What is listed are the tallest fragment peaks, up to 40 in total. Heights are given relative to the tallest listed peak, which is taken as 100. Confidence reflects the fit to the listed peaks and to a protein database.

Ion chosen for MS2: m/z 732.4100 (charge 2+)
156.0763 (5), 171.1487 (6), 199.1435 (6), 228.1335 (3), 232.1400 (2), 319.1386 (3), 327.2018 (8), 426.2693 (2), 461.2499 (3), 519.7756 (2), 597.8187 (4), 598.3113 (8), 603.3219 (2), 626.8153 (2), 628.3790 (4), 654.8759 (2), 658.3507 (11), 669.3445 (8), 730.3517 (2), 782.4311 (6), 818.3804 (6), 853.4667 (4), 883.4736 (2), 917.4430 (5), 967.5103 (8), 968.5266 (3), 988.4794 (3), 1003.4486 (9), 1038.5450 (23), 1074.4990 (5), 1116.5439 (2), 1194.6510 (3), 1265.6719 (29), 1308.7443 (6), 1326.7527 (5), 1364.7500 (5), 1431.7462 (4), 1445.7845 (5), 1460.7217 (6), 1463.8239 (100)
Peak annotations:
156.08	y1+
171.15	a2+
199.14	b2+
228.13	internal VAG
319.14	y2+
327.20	b4+
426.27	b5+
461.25	y3+
519.78	y9++
597.82	y11++
598.31	y4+
654.88	b13++
669.34	y5+
782.43	y6+
853.47	y7+
967.51	y8+
1038.55	y9+
1265.67	y12+
1308.74	b13+
1364.75	y13+
Ranked matches:
- VVAGVANALAHK[Methyl]YH, 90%
Modifications: methylation on K12
Monoisotopic mass: 1462.8045 Da
Mass error: +0.7 ppm
Intensity explained: 43%
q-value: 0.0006
Precursor neutral mass: 1462.805 Da

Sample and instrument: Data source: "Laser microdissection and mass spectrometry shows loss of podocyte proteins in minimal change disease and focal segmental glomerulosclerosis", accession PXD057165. The biological material was derived from Homo sapiens. The sample: material: kidney glomeruli (laser-microdissected, FFPE biopsy); clinical group: membranous nephropathy. Proteins were cut into peptides with trypsin. Instrument: Q Exactive.